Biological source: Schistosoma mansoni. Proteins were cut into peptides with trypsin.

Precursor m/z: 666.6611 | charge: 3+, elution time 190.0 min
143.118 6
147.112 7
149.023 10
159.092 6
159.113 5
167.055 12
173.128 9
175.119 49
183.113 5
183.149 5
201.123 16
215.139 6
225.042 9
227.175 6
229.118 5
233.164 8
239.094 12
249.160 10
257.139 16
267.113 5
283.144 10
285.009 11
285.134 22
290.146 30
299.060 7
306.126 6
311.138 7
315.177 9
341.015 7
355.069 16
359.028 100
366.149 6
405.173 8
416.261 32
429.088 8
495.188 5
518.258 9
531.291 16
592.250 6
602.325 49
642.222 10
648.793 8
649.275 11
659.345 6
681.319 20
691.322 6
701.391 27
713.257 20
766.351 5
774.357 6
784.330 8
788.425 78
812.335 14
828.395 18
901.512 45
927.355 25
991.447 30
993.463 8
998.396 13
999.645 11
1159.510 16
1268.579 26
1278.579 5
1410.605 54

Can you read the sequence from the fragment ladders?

The neutral mass calculated from the precursor m/z 666.6611 and charge 3+ is 1996.961 Da.

Beginning at water plus a proton (19.018), read the y ions from the C-terminus:
y1 175.119: +156.101 = R
y3 416.261: +241.142 = a gap consistent with L/I + Q
y4 531.291: +115.030 = D
y5 602.325: +71.034 = A
y6 701.391: +99.066 = V
y7 788.425: +87.034 = S
y8 901.512: +113.087 = L/I
Last y -> MH+ (whole peptide): 1096.46 = an open gap

b-ion series, N-terminus onward, starting at 1.007 (a proton):
b? 366.149: +365.142 = an open gap
b? 495.188: +129.039 = E
b? 642.222: +147.034 = M(+15.99)
b? 713.257: +71.035 = A
b? 812.335: +99.078 = V
b? 927.355: +115.020 = D
b? 998.396: +71.041 = A

b 998.396 plus y 901.512 differs from the neutral mass plus two protons by 99.07 = V

Sequence with mass gaps: <gap 365.142>EM(ox)AVDAVLSVAD<gap 241.142>R. Mass does not tell L from I, so L stands for either.

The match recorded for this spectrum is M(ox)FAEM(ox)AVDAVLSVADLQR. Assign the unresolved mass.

365.142 Da is M(ox)FA, whose residues add up to 365.141.
241.142 Da is LQ, whose residues add up to 241.143.
Total: 1996.960 Da calculated, 1996.961 Da from the precursor.

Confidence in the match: 0.99
Peak assignments: 175.119 (y1) | 257.139 (y4-H2O++) | 267.113 (a2) | 366.149 (b3) | 416.261 (y3) | 495.188 (b4) | 531.291 (y4) | 602.325 (y5) | 642.222 (b5) | 701.391 (y6) | 713.257 (b6) | 784.330 (a7) | 788.425 (y7) | 812.335 (b7) | 901.512 (y8) | 927.355 (b8) | 998.396 (b9)
Probable co-eluting peptide: HFGSYVTHETHNFIYFYLDDR (4+), giving 285.134 (b2) | 290.146 (y2) | 405.173 (y3) | 518.258 (y4) | 592.250 (b5) | 681.319 (y5) | 691.322 (b6) | 991.447 (y7) | 1159.510 (b10)